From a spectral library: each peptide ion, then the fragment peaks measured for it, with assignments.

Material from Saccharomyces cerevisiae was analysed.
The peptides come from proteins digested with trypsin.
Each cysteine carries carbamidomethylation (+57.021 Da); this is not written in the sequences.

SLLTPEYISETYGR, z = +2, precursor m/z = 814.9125
136.0754 8 Imm-Y
173.1277 35 a2+
175.1182 5 y1+
187.1434 5 int. LT-CO
199.1073 8 int. TP
201.1227 44 b2+
215.1385 14 int. LT
227.1019 13 int. PE
229.1177 7
249.1598 6
270.1440 4
314.2074 14 b3+
383.2318 4
390.1661 13 int. PEY
415.2558 9 b4+
444.2820 3
496.2515 7 y4+
577.3179 4
607.7867 4 y10++
608.2884 5 y10++ M+1
625.2921 4 y5+
712.3277 22 y6+
825.4106 12 y7+
901.4976 20
902.4743 5
972.5301 4
988.4743 23 y8+
1117.5173 10 y9+
1118.5205 11 y9+ M+1
1196.5598 4 y10-H2O+
1197.5563 6
1214.5690 77 y10+
1215.5718 100 y10+ M+1
1220.6428 6
1271.6033 4
1272.6000 4
1315.6185 11 y11+
1316.6160 15 y11+ M+1
1317.6367 5
1429.7117 6
Conf.: 99%

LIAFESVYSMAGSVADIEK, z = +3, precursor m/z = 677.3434
196.6574 12
199.1800 65 a2+
201.1230 22
204.8443 13
215.1401 13
219.1120 19 int. AF
227.1748 30 b2+
412.1820 18
430.2006 15
504.2684 21 y4+
575.3023 46 y5+
664.6422 13
674.3734 23 y6+
761.4007 23 y7+
818.4255 100 y8+
889.4640 71 y9+
1020.5331 34
1021.5598 14
1107.5264 18 y11+
1108.5457 18
1270.5927 27 y12+
1927.5458 18
Conf.: 99%